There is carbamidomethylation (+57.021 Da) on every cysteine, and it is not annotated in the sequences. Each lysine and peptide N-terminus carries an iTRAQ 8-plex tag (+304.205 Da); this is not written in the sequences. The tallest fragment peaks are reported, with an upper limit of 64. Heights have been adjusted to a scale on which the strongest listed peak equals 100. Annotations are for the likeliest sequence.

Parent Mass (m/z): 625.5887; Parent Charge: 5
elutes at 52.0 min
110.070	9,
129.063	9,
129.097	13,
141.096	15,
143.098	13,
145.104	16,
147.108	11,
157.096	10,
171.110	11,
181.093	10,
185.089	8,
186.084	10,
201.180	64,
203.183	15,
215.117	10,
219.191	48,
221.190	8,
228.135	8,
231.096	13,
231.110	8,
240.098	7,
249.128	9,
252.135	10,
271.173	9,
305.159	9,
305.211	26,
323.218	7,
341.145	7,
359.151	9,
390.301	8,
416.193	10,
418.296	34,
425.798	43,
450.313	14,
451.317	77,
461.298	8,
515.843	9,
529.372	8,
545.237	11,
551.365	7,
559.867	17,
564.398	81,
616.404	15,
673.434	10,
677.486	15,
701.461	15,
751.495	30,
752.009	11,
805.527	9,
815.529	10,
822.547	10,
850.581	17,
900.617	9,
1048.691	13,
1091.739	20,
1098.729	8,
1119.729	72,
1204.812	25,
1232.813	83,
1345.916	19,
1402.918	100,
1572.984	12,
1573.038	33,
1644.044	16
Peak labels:
mz,ion
157.10,GV internal
228.14,GVA internal
231.10,TE internal
305.21,tag ion
390.30,a1
418.30,b1
425.80,b2^2
451.32,y1
515.84,b4-H2O^2
551.37,b5-H2O^2
564.40,y2
677.49,y3
751.50,b9^2
822.55,b11^2
850.58,b2
1048.69,b4
1091.74,a5
1119.73,b5
1204.81,a6
1232.81,b6
1345.92,b7
1402.92,b8
1573.04,b10
1644.04,b11
Possible peptides:
1) IKPTALIGVAAIGGAFTEQILK (prob. 99%)
Monoisotopic mass: 3122.9199 Da | Bonds covered: 13 of 21 | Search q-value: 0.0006 | Taxon: Mus musculus | Order not shown by the fragments: P3-T4, I12-Q19

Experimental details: The biological material was derived from Mus musculus. The sample: material: cultured fibroblast cells; time: 24 h treatment; medium: DMEM with 10% fetal bovine serum; mixed in run: normal NIH-3T3 and Ras-transformed NIH-3T3 cells treated with vehicle (DMSO), geldanamycin, PU-H71 or pochoxime A. Proteins were cut into peptides with trypsin. Instrument = TripleTOF 5600.